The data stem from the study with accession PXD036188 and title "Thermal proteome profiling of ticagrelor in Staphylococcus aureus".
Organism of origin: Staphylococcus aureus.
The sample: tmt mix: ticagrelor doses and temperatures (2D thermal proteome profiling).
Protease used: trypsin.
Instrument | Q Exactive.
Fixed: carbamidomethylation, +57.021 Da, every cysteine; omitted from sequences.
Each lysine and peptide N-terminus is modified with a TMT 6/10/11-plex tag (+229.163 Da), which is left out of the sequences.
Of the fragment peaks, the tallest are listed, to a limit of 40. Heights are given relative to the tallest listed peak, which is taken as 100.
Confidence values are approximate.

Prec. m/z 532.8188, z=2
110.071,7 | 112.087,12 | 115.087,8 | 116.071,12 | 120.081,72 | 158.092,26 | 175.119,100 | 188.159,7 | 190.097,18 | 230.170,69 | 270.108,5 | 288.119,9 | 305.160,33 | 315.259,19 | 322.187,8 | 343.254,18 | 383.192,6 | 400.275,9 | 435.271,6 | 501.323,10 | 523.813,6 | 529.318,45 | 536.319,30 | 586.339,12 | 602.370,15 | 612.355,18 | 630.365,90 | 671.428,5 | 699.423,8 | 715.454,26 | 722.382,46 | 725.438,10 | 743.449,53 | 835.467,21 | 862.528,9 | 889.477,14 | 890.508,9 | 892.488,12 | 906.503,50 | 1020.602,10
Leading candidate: IGETLFR, 99%
PTMs: only the fixed ones; Molecular formula: C46[13C]4H82N11[15N]O13; Precursor error: +0.2 ppm; Cleavages seen: 6 of 6; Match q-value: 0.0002; Observed mass: 1063.623 Da; Residues the ladder does not order: none
Peaks accounted for:
| m/z | ion |
|---|---|
| 112.087 | Imm-R-NH3 |
| 120.081 | Imm-F |
| 158.092 | y1-NH3 |
| 175.119 | y1 |
| 230.170 | whole tag |
| 270.108 | int. GET-H2O |
| 288.119 | int. GET |
| 305.160 | y2-NH3 |
| 315.259 | a1 |
| 322.187 | y2 |
| 343.254 | b1 |
| 400.275 | b2 |
| 435.271 | y3 |
| 501.323 | a3 |
| 523.813 | prec-H2O^2+ |
| 529.318 | b3 |
| 536.319 | y4 |
| 602.370 | a4 |
| 612.355 | b4-H2O |
| 630.365 | b4 |
| 715.454 | a5 |
| 722.382 | y6 |
| 725.438 | b5-H2O |
| 743.449 | b5 |